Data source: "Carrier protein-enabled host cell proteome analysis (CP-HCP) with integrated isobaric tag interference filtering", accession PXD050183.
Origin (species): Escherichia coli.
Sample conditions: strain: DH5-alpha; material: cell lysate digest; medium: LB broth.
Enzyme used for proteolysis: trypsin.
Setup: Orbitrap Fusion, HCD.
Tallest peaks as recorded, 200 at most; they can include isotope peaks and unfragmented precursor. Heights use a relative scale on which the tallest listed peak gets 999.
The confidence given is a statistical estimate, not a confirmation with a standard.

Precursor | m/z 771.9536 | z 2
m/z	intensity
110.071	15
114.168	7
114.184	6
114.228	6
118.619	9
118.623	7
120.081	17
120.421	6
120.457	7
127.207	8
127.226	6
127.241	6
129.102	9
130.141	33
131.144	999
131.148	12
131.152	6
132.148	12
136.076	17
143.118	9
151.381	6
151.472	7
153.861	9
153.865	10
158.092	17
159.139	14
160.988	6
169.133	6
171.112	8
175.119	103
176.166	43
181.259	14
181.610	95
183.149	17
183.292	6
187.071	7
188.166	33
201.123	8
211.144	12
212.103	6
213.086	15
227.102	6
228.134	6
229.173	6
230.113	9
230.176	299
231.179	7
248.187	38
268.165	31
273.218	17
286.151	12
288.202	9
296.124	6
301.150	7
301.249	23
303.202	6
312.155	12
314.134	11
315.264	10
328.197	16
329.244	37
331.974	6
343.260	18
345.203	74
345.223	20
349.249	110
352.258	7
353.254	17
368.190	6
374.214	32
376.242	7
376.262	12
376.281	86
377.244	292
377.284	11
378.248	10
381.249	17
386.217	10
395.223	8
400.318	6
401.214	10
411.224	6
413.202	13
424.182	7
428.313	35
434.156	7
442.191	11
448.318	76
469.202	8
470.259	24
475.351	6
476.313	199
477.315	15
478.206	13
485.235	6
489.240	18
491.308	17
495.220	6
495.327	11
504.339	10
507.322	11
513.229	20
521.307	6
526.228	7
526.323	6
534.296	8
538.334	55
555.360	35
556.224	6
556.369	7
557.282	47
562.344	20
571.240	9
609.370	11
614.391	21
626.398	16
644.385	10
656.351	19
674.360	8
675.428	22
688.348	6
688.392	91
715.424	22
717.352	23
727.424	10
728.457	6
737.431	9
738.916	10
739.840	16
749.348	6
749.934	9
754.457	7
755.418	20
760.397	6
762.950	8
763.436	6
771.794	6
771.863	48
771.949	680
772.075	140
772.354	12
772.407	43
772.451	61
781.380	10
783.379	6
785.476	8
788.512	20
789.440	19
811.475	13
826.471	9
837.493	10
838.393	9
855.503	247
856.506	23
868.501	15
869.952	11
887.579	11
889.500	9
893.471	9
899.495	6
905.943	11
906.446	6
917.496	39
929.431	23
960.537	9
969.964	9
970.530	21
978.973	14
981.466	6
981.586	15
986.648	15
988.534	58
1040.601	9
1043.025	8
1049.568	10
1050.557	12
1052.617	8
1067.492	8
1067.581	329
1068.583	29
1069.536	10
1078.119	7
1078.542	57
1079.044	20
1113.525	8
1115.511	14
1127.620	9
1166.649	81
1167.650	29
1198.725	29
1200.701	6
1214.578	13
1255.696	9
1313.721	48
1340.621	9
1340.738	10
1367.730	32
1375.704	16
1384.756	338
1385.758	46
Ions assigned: 175.12 [y1 +R], 288.20 [y2 +I], 345.22 [y3 +G], 555.36 [y5 +PL], 626.40 [y6 +A], 754.46 [y7 +Q], 855.50 [y8 +T], 970.53 [y9 +D], 1067.58 [y10 +P], 534.30 [y10 2+], 1166.65 [y11 +V], 377.24 [b1 +[TMT6plex]-F], 476.31 [b2 +V], 688.39 [b4 +PD], 789.44 [b5 +T], 917.50 [b6 +Q], 988.53 [b7 +A], 1255.70 [b10 +PLG], 158.09 [y1-NH3], 328.20 [y3-NH3], 538.33 [y5-NH3], 609.37 [y6-NH3], 737.43 [y7-NH3], 837.49 [y8-H2O], 1049.57 [y10-H2O], 1050.56 [y10-NH3], 899.50 [b6-H2O], 349.25 [a1], 448.32 [a2], 889.50 [a6], 960.54 [a7], 762.95 [precursor-H2O 2+], 763.44 [precursor-NH3 2+], 771.95 [precursor 2+], 143.12 [int(LG-CO)], 171.11 [int(LG)], 183.15 [int(PL-CO)], 211.14 [int(PL)], 212.10 [int(TQ-H2O)], 213.09 [int(PD)], 230.11 [int(TQ)], 268.17 [int(PLG)], 296.12 [int(PDT-H2O)], 301.15 [int(TQA)], 312.16 [int(VPD)], 314.13 [int(PDT)], 381.25 [int(PLGI)], 413.20 [int(VPDT)], 442.19 [int(PDTQ)], 513.23 [int(PDTQA)], 120.08 [immonium F], 130.14 [reporter ion], 131.14 [reporter ion], 131.15 [reporter ion], 132.15 [reporter ion iso1], 378.25 [b1 iso1], 477.32 [b2 iso1], 856.51 [y8 iso1], 1068.58 [y10 iso1], 1167.65 [y11 iso1]
Hits:
1. [TMT6plex]-FVPDTQAPLGIR (99%)
Chemical formula: C68[13C]4H116N17[15N]O19
Calculated mass: 1541.8769 Da
Precursor error: +10.2 ppm
Explained intensity: 58%
Bonds covered: 10 of 11
Source protein: Phenylalanine--tRNA ligase beta subunit (pheT, Q8XE32)
Residues: 576-587
Protein's organism: Escherichia coli